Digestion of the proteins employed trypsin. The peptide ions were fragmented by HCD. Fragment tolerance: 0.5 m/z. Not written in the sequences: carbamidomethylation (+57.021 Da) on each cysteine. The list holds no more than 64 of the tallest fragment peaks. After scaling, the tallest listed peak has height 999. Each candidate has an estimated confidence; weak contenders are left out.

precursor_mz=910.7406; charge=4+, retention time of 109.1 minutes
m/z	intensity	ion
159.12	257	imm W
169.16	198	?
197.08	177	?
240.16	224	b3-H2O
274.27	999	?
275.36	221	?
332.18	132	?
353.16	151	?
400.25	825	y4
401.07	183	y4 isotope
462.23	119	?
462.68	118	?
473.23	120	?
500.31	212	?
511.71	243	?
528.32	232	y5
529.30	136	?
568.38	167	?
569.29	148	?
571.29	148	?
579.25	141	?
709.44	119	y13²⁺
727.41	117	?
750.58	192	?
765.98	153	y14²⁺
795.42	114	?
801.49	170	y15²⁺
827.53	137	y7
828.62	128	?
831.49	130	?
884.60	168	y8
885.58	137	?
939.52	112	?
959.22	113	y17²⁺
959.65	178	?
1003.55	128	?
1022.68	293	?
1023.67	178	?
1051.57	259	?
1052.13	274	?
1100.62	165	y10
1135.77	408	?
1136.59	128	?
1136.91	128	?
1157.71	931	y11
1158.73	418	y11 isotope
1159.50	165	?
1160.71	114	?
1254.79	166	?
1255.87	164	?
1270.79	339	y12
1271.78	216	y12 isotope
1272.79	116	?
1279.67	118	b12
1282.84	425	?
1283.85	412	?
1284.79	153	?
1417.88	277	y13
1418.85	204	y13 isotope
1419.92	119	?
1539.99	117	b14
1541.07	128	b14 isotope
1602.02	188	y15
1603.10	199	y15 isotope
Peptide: GSLPVVNLRDEVLFPSWEALFLGSEGWLKPGAR
Confidence in the match: 0.90
Molecular formula: C170H259N43O46
Theoretical neutral mass: 3638.9249 Da
Matched intensity: 42%
Bonds covered: 13 of 32